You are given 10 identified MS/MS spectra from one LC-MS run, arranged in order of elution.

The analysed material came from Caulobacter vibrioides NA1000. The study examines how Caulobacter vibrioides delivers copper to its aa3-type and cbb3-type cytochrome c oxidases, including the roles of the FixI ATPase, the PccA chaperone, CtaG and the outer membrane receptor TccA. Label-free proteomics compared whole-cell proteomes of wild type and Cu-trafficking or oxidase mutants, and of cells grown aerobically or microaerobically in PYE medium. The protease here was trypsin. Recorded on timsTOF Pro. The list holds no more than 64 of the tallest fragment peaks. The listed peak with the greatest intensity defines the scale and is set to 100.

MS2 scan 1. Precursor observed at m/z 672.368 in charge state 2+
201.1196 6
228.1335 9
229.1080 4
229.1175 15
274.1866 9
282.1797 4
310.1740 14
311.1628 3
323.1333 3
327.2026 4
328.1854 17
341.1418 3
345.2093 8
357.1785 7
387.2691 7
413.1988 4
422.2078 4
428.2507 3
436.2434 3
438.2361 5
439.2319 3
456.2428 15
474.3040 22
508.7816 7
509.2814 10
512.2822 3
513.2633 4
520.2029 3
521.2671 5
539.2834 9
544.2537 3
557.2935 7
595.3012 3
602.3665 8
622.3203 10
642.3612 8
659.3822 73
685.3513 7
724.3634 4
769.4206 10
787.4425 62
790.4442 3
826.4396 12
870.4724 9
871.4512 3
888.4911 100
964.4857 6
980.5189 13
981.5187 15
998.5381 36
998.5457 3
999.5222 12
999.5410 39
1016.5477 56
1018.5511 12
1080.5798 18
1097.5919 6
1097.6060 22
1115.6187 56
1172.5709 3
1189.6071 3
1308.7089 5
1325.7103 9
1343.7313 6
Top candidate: EVVQTQGQSLVR
Estimated probability: 0.99
What each peak is:
201.1196 6 a2
228.1335 9 int. VQ
229.1080 4 unassigned
229.1175 15 b2
274.1866 9 y2
282.1797 4 unassigned
310.1740 14 b3-H2O
311.1628 3 unassigned
323.1333 3 unassigned
327.2026 4 int. VVQ
328.1854 17 b3
341.1418 3 unassigned
345.2093 8 unassigned
357.1785 7 unassigned
387.2691 7 y3
413.1988 4 unassigned
422.2078 4 unassigned
428.2507 3 a4
436.2434 3 unassigned
438.2361 5 b4-H2O
439.2319 3 unassigned
456.2428 15 b4
474.3040 22 y4
508.7816 7 y9++
509.2814 10 unassigned
512.2822 3 unassigned
513.2633 4 unassigned
520.2029 3 unassigned
521.2671 5 unassigned
539.2834 9 b5-H2O
544.2537 3 unassigned
557.2935 7 b5
595.3012 3 unassigned
602.3665 8 y5
622.3203 10 unassigned
642.3612 8 y6-NH3
659.3822 73 y6
685.3513 7 b6
724.3634 4 b7-H2O
769.4206 10 y7-H2O
787.4425 62 y7
790.4442 3 unassigned
826.4396 12 unassigned
870.4724 9 y8-H2O
871.4512 3 y8-NH3
888.4911 100 y8
964.4857 6 unassigned
980.5189 13 unassigned
981.5187 15 unassigned
998.5381 36 y9-H2O
998.5457 3 unassigned
999.5222 12 y9-NH3
999.5410 39 y9-H2O isotope
1016.5477 56 y9
1018.5511 12 unassigned
1080.5798 18 unassigned
1097.5919 6 unassigned
1097.6060 22 y10-H2O
1115.6187 56 y10
1172.5709 3 unassigned
1189.6071 3 unassigned
1308.7089 5 unassigned
1325.7103 9 unassigned
1343.7313 6 p

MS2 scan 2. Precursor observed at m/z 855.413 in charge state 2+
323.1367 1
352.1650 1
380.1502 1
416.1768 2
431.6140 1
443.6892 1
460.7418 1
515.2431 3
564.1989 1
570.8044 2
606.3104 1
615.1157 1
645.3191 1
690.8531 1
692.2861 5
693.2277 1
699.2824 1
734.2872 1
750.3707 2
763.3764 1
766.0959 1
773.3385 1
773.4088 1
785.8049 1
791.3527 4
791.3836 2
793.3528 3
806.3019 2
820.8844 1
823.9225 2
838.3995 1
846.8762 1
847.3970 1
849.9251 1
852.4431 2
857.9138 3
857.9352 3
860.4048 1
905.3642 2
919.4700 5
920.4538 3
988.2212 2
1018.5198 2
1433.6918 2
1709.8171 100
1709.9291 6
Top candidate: FEGDDKVPASQLM(+15.99)TR
Estimated probability: 0.90
What each peak is:
323.1367 1 unassigned
352.1650 1 unassigned
380.1502 1 unassigned
416.1768 2 unassigned
431.6140 1 unassigned
443.6892 1 unassigned
460.7418 1 unassigned
515.2431 3 unassigned
564.1989 1 b5
570.8044 2 unassigned
606.3104 1 unassigned
615.1157 1 unassigned
645.3191 1 unassigned
690.8531 1 unassigned
692.2861 5 b6
693.2277 1 unassigned
699.2824 1 unassigned
734.2872 1 unassigned
750.3707 2 unassigned
763.3764 1 unassigned
766.0959 1 unassigned
773.3385 1 b7-H2O
773.4088 1 unassigned
785.8049 1 unassigned
791.3527 4 b7
791.3836 2 unassigned
793.3528 3 unassigned
806.3019 2 unassigned
820.8844 1 unassigned
823.9225 2 unassigned
838.3995 1 unassigned
846.8762 1 unassigned
847.3970 1 unassigned
849.9251 1 unassigned
852.4431 2 unassigned
857.9138 3 unassigned
857.9352 3 unassigned
860.4048 1 unassigned
905.3642 2 unassigned
919.4700 5 y8
920.4538 3 unassigned
988.2212 2 unassigned
1018.5198 2 y9
1433.6918 2 y13
1709.8171 100 p
1709.9291 6 unassigned

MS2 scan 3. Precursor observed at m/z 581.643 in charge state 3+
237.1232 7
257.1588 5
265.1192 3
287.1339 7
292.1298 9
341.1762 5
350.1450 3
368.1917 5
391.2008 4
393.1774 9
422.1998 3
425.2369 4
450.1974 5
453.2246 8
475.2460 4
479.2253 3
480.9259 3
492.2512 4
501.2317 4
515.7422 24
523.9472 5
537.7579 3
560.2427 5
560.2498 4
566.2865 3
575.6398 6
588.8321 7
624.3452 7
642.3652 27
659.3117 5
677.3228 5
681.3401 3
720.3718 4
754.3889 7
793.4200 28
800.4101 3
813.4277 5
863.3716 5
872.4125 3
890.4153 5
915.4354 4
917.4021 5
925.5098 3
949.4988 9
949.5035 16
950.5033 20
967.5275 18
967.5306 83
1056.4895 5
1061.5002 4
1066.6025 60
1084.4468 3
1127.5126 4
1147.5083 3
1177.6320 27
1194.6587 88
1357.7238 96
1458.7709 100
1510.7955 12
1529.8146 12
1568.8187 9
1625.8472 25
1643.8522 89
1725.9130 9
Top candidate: VGGATYQVPVEVRPDR
Estimated probability: 0.99
What each peak is:
237.1232 7 int. TY-CO
257.1588 5 unassigned
265.1192 3 int. TY
287.1339 7 int. GGAT
292.1298 9 int. YQ
341.1762 5 unassigned
350.1450 3 unassigned
368.1917 5 b5-H2O
391.2008 4 int. YQV
393.1774 9 int. TYQ
422.1998 3 unassigned
425.2369 4 int. VPVE
450.1974 5 unassigned
453.2246 8 unassigned
475.2460 4 unassigned
479.2253 3 unassigned
480.9259 3 unassigned
492.2512 4 unassigned
501.2317 4 unassigned
515.7422 24 unassigned
523.9472 5 unassigned
537.7579 3 unassigned
560.2427 5 unassigned
560.2498 4 unassigned
566.2865 3 unassigned
575.6398 6 p-H2O+++
588.8321 7 y10-H2O++
624.3452 7 unassigned
642.3652 27 y5
659.3117 5 b7-H2O
677.3228 5 b7
681.3401 3 unassigned
720.3718 4 unassigned
754.3889 7 y6-NH3
793.4200 28 unassigned
800.4101 3 unassigned
813.4277 5 y15-H2O++
863.3716 5 unassigned
872.4125 3 unassigned
890.4153 5 unassigned
915.4354 4 unassigned
917.4021 5 unassigned
925.5098 3 unassigned
949.4988 9 unassigned
949.5035 16 unassigned
950.5033 20 y8-NH3
967.5275 18 unassigned
967.5306 83 y8
1056.4895 5 unassigned
1061.5002 4 unassigned
1066.6025 60 y9
1084.4468 3 unassigned
1127.5126 4 unassigned
1147.5083 3 unassigned
1177.6320 27 y10-NH3
1194.6587 88 y10
1357.7238 96 y11
1458.7709 100 y12
1510.7955 12 unassigned
1529.8146 12 y13
1568.8187 9 b15
1625.8472 25 y15-H2O
1643.8522 89 y15
1725.9130 9 unassigned

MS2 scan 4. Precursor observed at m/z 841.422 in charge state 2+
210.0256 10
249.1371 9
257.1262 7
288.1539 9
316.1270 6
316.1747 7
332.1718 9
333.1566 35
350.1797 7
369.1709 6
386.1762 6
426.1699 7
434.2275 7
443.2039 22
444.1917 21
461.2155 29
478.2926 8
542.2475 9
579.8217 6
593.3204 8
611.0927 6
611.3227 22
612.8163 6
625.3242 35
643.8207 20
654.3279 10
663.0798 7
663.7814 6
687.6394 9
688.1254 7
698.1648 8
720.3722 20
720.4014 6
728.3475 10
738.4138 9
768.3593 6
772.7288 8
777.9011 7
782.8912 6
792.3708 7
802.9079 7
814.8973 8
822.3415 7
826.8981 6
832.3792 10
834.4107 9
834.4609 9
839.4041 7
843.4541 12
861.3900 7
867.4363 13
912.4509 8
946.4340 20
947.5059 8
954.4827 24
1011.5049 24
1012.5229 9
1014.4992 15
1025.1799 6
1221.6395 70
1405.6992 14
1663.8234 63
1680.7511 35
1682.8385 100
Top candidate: QFGQPIGSFQLM(+15.99)QGK
Estimated probability: 0.90
What each peak is:
210.0256 10 unassigned
249.1371 9 unassigned
257.1262 7 unassigned
288.1539 9 unassigned
316.1270 6 b3-NH3
316.1747 7 unassigned
332.1718 9 unassigned
333.1566 35 b3
350.1797 7 unassigned
369.1709 6 unassigned
386.1762 6 unassigned
426.1699 7 unassigned
434.2275 7 y7++
443.2039 22 b4-H2O
444.1917 21 b4-NH3
461.2155 29 b4
478.2926 8 unassigned
542.2475 9 unassigned
579.8217 6 unassigned
593.3204 8 unassigned
611.0927 6 unassigned
611.3227 22 y11++
612.8163 6 unassigned
625.3242 35 unassigned
643.8207 20 unassigned
654.3279 10 b6-NH3
663.0798 7 unassigned
663.7814 6 unassigned
687.6394 9 unassigned
688.1254 7 unassigned
698.1648 8 unassigned
720.3722 20 y6
720.4014 6 unassigned
728.3475 10 unassigned
738.4138 9 unassigned
768.3593 6 unassigned
772.7288 8 unassigned
777.9011 7 unassigned
782.8912 6 unassigned
792.3708 7 unassigned
802.9079 7 unassigned
814.8973 8 unassigned
822.3415 7 unassigned
826.8981 6 unassigned
832.3792 10 unassigned
834.4107 9 unassigned
834.4609 9 unassigned
839.4041 7 unassigned
843.4541 12 unassigned
861.3900 7 unassigned
867.4363 13 y7
912.4509 8 unassigned
946.4340 20 unassigned
947.5059 8 y9-CH4SO
954.4827 24 y8
1011.5049 24 y9
1012.5229 9 unassigned
1014.4992 15 unassigned
1025.1799 6 unassigned
1221.6395 70 y11
1405.6992 14 unassigned
1663.8234 63 unassigned
1680.7511 35 unassigned
1682.8385 100 unassigned

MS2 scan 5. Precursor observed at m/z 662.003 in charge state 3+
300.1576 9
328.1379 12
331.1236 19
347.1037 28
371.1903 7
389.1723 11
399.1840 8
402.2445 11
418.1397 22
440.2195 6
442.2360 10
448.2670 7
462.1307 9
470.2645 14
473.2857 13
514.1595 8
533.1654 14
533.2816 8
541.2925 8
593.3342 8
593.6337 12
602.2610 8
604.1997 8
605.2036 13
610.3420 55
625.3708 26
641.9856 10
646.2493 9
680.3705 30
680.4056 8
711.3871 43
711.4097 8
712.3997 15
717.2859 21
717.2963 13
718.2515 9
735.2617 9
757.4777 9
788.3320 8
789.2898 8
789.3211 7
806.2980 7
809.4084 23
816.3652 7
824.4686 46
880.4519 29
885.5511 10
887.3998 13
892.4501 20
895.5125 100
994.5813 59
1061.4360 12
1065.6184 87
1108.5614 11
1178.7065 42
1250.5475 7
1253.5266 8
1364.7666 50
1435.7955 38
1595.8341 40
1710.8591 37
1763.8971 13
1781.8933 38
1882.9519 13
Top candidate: TTADC(+57.02)ADALAVAITHANLR
Estimated probability: 0.99
What each peak is:
300.1576 9 int. DAL
328.1379 12 unassigned
331.1236 19 unassigned
347.1037 28 int. ADC(+57.02)
371.1903 7 int. ADAL
389.1723 11 b4
399.1840 8 unassigned
402.2445 11 y3
418.1397 22 int. ADC(+57.02)A
440.2195 6 unassigned
442.2360 10 unassigned
448.2670 7 y8++
462.1307 9 int. DC(+57.02)AD
470.2645 14 unassigned
473.2857 13 y4
514.1595 8 unassigned
533.1654 14 unassigned
533.2816 8 unassigned
541.2925 8 unassigned
593.3342 8 unassigned
593.6337 12 unassigned
602.2610 8 unassigned
604.1997 8 unassigned
605.2036 13 unassigned
610.3420 55 y5
625.3708 26 y12++
641.9856 10 unassigned
646.2493 9 unassigned
680.3705 30 unassigned
680.4056 8 unassigned
711.3871 43 y6
711.4097 8 unassigned
712.3997 15 unassigned
717.2859 21 unassigned
717.2963 13 unassigned
718.2515 9 unassigned
735.2617 9 b7
757.4777 9 unassigned
788.3320 8 unassigned
789.2898 8 unassigned
789.3211 7 unassigned
806.2980 7 b8
809.4084 23 unassigned
816.3652 7 unassigned
824.4686 46 y7
880.4519 29 unassigned
885.5511 10 unassigned
887.3998 13 unassigned
892.4501 20 unassigned
895.5125 100 y8
994.5813 59 y9
1061.4360 12 unassigned
1065.6184 87 y10
1108.5614 11 unassigned
1178.7065 42 y11
1250.5475 7 unassigned
1253.5266 8 unassigned
1364.7666 50 y13
1435.7955 38 y14
1595.8341 40 y15
1710.8591 37 y16
1763.8971 13 y17-H2O
1781.8933 38 y17
1882.9519 13 y18

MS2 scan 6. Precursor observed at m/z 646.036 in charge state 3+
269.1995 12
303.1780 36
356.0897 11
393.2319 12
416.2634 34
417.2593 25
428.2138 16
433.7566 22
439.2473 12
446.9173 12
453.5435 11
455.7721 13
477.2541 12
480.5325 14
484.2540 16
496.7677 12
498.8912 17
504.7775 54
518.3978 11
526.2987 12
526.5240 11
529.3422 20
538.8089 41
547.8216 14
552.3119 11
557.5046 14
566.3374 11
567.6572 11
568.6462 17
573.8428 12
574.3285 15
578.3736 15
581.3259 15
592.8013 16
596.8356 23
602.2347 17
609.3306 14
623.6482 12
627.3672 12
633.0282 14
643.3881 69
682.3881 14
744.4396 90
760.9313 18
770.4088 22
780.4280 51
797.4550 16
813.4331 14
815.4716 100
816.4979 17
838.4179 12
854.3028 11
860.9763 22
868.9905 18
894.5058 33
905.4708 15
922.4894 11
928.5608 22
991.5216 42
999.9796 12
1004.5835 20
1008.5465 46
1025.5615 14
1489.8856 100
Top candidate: AKPGGAVAELNLATNLIGAR
Estimated probability: 0.90
What each peak is:
269.1995 12 a3
303.1780 36 y3
356.0897 11 unassigned
393.2319 12 b5-H2O
416.2634 34 y4
417.2593 25 unassigned
428.2138 16 int. AELN
433.7566 22 unassigned
439.2473 12 b10-NH3++
446.9173 12 unassigned
453.5435 11 unassigned
455.7721 13 y9-H2O++
477.2541 12 unassigned
480.5325 14 unassigned
484.2540 16 unassigned
496.7677 12 unassigned
498.8912 17 unassigned
504.7775 54 b11++
518.3978 11 unassigned
526.2987 12 unassigned
526.5240 11 unassigned
529.3422 20 y5
538.8089 41 unassigned
547.8216 14 unassigned
552.3119 11 b12-H2O++
557.5046 14 unassigned
566.3374 11 unassigned
567.6572 11 unassigned
568.6462 17 unassigned
573.8428 12 unassigned
574.3285 15 unassigned
578.3736 15 unassigned
581.3259 15 unassigned
592.8013 16 unassigned
596.8356 23 b13++
602.2347 17 unassigned
609.3306 14 unassigned
623.6482 12 unassigned
627.3672 12 unassigned
633.0282 14 unassigned
643.3881 69 y6
682.3881 14 unassigned
744.4396 90 y7
760.9313 18 b16++
770.4088 22 unassigned
780.4280 51 unassigned
797.4550 16 y8-H2O
813.4331 14 unassigned
815.4716 100 y8
816.4979 17 unassigned
838.4179 12 unassigned
854.3028 11 unassigned
860.9763 22 unassigned
868.9905 18 y18++
894.5058 33 b10
905.4708 15 unassigned
922.4894 11 unassigned
928.5608 22 y9
991.5216 42 b11-NH3
999.9796 12 unassigned
1004.5835 20 unassigned
1008.5465 46 b11
1025.5615 14 y10-NH3
1489.8856 100 unassigned

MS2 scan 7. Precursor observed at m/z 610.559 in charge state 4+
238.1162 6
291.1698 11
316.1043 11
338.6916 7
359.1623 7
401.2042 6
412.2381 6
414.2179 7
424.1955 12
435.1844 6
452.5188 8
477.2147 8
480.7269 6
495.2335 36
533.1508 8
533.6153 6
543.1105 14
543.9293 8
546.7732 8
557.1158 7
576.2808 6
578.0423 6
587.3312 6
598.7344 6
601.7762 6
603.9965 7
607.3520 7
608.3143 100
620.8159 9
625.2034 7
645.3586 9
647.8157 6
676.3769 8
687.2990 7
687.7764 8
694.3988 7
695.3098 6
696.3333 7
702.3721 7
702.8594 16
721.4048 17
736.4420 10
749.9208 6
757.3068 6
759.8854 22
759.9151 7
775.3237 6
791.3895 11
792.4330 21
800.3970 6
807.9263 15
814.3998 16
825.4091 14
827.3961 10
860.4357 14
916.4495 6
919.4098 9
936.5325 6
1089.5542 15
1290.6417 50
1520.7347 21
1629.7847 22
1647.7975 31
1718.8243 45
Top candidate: AHQSALIAEDIEAYLHQHQHK
Estimated probability: 0.99
What each peak is:
238.1162 6 unassigned
291.1698 11 unassigned
316.1043 11 unassigned
338.6916 7 unassigned
359.1623 7 unassigned
401.2042 6 unassigned
412.2381 6 y3
414.2179 7 int. YLH
424.1955 12 b4
435.1844 6 unassigned
452.5188 8 unassigned
477.2147 8 b5-H2O
480.7269 6 unassigned
495.2335 36 b5
533.1508 8 unassigned
533.6153 6 unassigned
543.1105 14 unassigned
543.9293 8 unassigned
546.7732 8 unassigned
557.1158 7 unassigned
576.2808 6 unassigned
578.0423 6 unassigned
587.3312 6 unassigned
598.7344 6 unassigned
601.7762 6 unassigned
603.9965 7 unassigned
607.3520 7 unassigned
608.3143 100 b6
620.8159 9 unassigned
625.2034 7 unassigned
645.3586 9 unassigned
647.8157 6 unassigned
676.3769 8 unassigned
687.2990 7 unassigned
687.7764 8 unassigned
694.3988 7 unassigned
695.3098 6 unassigned
696.3333 7 unassigned
702.3721 7 y11++
702.8594 16 unassigned
721.4048 17 b7
736.4420 10 unassigned
749.9208 6 unassigned
757.3068 6 unassigned
759.8854 22 y12++
759.9151 7 unassigned
775.3237 6 unassigned
791.3895 11 unassigned
792.4330 21 b8
800.3970 6 unassigned
807.9263 15 unassigned
814.3998 16 y6
825.4091 14 unassigned
827.3961 10 unassigned
860.4357 14 unassigned
916.4495 6 y15++
919.4098 9 unassigned
936.5325 6 unassigned
1089.5542 15 unassigned
1290.6417 50 y10
1520.7347 21 unassigned
1629.7847 22 y13-H2O
1647.7975 31 y13
1718.8243 45 y14

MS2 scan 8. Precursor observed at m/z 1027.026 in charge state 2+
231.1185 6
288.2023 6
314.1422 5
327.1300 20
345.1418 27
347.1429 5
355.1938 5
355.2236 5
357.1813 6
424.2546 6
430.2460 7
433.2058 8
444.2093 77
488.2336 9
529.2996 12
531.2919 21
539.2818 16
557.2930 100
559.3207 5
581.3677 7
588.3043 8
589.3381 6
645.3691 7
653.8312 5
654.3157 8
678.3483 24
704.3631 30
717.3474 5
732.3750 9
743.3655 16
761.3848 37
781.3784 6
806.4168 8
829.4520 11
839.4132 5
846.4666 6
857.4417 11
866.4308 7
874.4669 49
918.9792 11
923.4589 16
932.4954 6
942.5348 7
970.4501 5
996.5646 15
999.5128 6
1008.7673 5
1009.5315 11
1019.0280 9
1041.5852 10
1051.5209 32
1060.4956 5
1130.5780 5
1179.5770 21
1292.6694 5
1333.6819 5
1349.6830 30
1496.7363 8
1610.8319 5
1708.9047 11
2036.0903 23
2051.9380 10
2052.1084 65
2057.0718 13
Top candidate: DTQVLFGIQQGSTFENLR
Estimated probability: 0.99
What each peak is:
231.1185 6 unassigned
288.2023 6 y2
314.1422 5 unassigned
327.1300 20 b3-H2O
345.1418 27 b3
347.1429 5 unassigned
355.1938 5 unassigned
355.2236 5 unassigned
357.1813 6 unassigned
424.2546 6 unassigned
430.2460 7 unassigned
433.2058 8 unassigned
444.2093 77 b4
488.2336 9 unassigned
529.2996 12 a5
531.2919 21 y4
539.2818 16 b5-H2O
557.2930 100 b5
559.3207 5 unassigned
581.3677 7 unassigned
588.3043 8 unassigned
589.3381 6 unassigned
645.3691 7 unassigned
653.8312 5 unassigned
654.3157 8 unassigned
678.3483 24 y5
704.3631 30 b6
717.3474 5 unassigned
732.3750 9 unassigned
743.3655 16 b7-H2O
761.3848 37 b7
781.3784 6 unassigned
806.4168 8 unassigned
829.4520 11 unassigned
839.4132 5 unassigned
846.4666 6 unassigned
857.4417 11 b8-NH3
866.4308 7 y7
874.4669 49 b8
918.9792 11 y16++
923.4589 16 y8
932.4954 6 unassigned
942.5348 7 unassigned
970.4501 5 unassigned
996.5646 15 unassigned
999.5128 6 unassigned
1008.7673 5 unassigned
1009.5315 11 unassigned
1019.0280 9 unassigned
1041.5852 10 unassigned
1051.5209 32 y9
1060.4956 5 unassigned
1130.5780 5 b10
1179.5770 21 y10
1292.6694 5 y11
1333.6819 5 unassigned
1349.6830 30 y12
1496.7363 8 y13
1610.8319 5 unassigned
1708.9047 11 y15
2036.0903 23 unassigned
2051.9380 10 unassigned
2052.1084 65 unassigned
2057.0718 13 unassigned

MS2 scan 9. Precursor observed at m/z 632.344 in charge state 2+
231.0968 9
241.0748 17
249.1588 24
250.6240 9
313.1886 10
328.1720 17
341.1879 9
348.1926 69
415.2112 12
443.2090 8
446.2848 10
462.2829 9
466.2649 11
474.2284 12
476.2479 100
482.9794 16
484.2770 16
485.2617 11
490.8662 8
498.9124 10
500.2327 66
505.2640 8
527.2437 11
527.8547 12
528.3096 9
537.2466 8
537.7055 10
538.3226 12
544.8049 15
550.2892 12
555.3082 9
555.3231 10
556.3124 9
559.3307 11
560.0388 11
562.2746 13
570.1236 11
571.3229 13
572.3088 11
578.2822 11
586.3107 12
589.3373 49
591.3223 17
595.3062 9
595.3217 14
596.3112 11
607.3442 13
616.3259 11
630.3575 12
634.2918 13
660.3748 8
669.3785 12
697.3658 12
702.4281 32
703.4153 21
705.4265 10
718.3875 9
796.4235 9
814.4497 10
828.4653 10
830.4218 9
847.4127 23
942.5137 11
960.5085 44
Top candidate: LYALQIEEITA
Estimated probability: 0.90
What each peak is:
231.0968 9 unassigned
241.0748 17 unassigned
249.1588 24 a2
250.6240 9 unassigned
313.1886 10 int. ALQ
328.1720 17 unassigned
341.1879 9 unassigned
348.1926 69 b3
415.2112 12 unassigned
443.2090 8 unassigned
446.2848 10 unassigned
462.2829 9 unassigned
466.2649 11 unassigned
474.2284 12 unassigned
476.2479 100 unassigned
482.9794 16 unassigned
484.2770 16 int. LQIE
485.2617 11 int. IEEI
490.8662 8 unassigned
498.9124 10 unassigned
500.2327 66 unassigned
505.2640 8 unassigned
527.2437 11 unassigned
527.8547 12 unassigned
528.3096 9 unassigned
537.2466 8 unassigned
537.7055 10 unassigned
538.3226 12 unassigned
544.8049 15 unassigned
550.2892 12 unassigned
555.3082 9 unassigned
555.3231 10 unassigned
556.3124 9 unassigned
559.3307 11 unassigned
560.0388 11 unassigned
562.2746 13 y5
570.1236 11 unassigned
571.3229 13 b5-H2O
572.3088 11 b5-NH3
578.2822 11 unassigned
586.3107 12 unassigned
589.3373 49 b5
591.3223 17 unassigned
595.3062 9 unassigned
595.3217 14 unassigned
596.3112 11 unassigned
607.3442 13 unassigned
616.3259 11 unassigned
630.3575 12 unassigned
634.2918 13 unassigned
660.3748 8 unassigned
669.3785 12 unassigned
697.3658 12 unassigned
702.4281 32 b6
703.4153 21 unassigned
705.4265 10 unassigned
718.3875 9 unassigned
796.4235 9 unassigned
814.4497 10 unassigned
828.4653 10 unassigned
830.4218 9 unassigned
847.4127 23 unassigned
942.5137 11 unassigned
960.5085 44 b8

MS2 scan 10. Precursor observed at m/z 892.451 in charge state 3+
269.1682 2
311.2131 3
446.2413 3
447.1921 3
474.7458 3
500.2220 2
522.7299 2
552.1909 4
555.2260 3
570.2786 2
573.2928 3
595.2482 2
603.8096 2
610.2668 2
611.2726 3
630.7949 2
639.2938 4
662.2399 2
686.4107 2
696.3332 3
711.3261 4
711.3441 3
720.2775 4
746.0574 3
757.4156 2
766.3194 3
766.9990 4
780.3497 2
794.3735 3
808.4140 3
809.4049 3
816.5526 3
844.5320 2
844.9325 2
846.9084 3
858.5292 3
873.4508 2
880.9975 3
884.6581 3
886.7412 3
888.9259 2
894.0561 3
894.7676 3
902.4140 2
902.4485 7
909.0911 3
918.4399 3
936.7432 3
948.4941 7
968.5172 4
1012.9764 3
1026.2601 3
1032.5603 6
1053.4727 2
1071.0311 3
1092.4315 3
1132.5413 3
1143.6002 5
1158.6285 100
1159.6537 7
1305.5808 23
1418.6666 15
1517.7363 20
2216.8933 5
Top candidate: NFQGYTDDPAPVLVPIGPSSIGQFR
Estimated probability: 0.90
What each peak is:
269.1682 2 unassigned
311.2131 3 unassigned
446.2413 3 y8++
447.1921 3 unassigned
474.7458 3 y9++
500.2220 2 unassigned
522.7299 2 unassigned
552.1909 4 unassigned
555.2260 3 unassigned
570.2786 2 unassigned
573.2928 3 unassigned
595.2482 2 unassigned
603.8096 2 unassigned
610.2668 2 b5
611.2726 3 unassigned
630.7949 2 unassigned
639.2938 4 unassigned
662.2399 2 unassigned
686.4107 2 unassigned
696.3332 3 unassigned
711.3261 4 unassigned
711.3441 3 unassigned
720.2775 4 unassigned
746.0574 3 unassigned
757.4156 2 unassigned
766.3194 3 unassigned
766.9990 4 unassigned
780.3497 2 unassigned
794.3735 3 unassigned
808.4140 3 unassigned
809.4049 3 unassigned
816.5526 3 unassigned
844.5320 2 unassigned
844.9325 2 unassigned
846.9084 3 unassigned
858.5292 3 unassigned
873.4508 2 y8-H2O
880.9975 3 unassigned
884.6581 3 unassigned
886.7412 3 unassigned
888.9259 2 unassigned
894.0561 3 unassigned
894.7676 3 unassigned
902.4140 2 unassigned
902.4485 7 unassigned
909.0911 3 unassigned
918.4399 3 unassigned
936.7432 3 unassigned
948.4941 7 y9
968.5172 4 unassigned
1012.9764 3 unassigned
1026.2601 3 unassigned
1032.5603 6 unassigned
1053.4727 2 unassigned
1071.0311 3 unassigned
1092.4315 3 b10-NH3
1132.5413 3 unassigned
1143.6002 5 y22++
1158.6285 100 y11
1159.6537 7 unassigned
1305.5808 23 b12
1418.6666 15 b13
1517.7363 20 b14
2216.8933 5 unassigned